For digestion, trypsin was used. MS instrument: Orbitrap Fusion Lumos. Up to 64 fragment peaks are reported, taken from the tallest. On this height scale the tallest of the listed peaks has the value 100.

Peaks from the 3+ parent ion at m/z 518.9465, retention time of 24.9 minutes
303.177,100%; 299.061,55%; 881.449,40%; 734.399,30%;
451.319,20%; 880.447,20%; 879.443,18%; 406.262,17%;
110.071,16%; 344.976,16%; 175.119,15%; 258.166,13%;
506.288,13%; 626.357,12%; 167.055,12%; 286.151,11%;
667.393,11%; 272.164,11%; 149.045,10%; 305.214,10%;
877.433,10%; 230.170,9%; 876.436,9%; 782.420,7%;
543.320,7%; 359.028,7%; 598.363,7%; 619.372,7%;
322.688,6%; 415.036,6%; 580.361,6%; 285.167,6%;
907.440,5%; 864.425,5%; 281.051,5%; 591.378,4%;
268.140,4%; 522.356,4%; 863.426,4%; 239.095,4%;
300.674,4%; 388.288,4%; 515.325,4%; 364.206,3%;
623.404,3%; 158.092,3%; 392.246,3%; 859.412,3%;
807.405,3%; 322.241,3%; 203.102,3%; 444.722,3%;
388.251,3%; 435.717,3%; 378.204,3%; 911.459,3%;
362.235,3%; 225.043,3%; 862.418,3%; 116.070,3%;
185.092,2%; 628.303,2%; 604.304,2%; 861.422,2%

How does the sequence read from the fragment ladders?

At charge 3+, a precursor m/z of 518.9465 gives a neutral mass of 1553.818 Da.

y-ion series, C-terminus onward, starting at 19.018 (water plus a proton):
y1 451.319: +432.301 = K(+304.21)
y2 580.361: +129.042 = E
y3 667.393: +87.032 = S
y4 782.420: +115.027 = tentatively D
y5 911.459: +129.039 = E
From the last y ion up to MH+: 643.37 = a stretch that the mass alone does not identify

b series, reading in from the N-terminus, initial value a proton (1.007):
b1 406.262: +405.255 = T with the terminal +304.21
b2 543.320: +137.058 = H

Given the precursor mass, the b ion at 543.320 and the y ion at 911.459 break bonds that are 101.05 apart: T

That gives (+304.21)-THTE[115.027 Da]SEK(+304.21); these steps do not settle the rest.

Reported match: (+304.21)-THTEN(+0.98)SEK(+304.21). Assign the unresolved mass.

- N(+0.98): calculated 115.027, observed 115.027
Whole peptide: calculated 1553.818 Da, measured 1553.818.

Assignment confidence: 0.99
Fragment matches: immonium H at 110.071; b2^2+ at 272.164; intact tag at 305.214; b3^2+ at 322.688; b4-18^2+ at 378.204; b1 at 406.262; b5-18^2+ at 435.717; b5^2+ at 444.722; y1 at 451.319; a2 at 515.325; b2 at 543.320; y2 at 580.361; b3-18 at 626.357; y3 at 667.393; y4 at 782.420; y5 at 911.459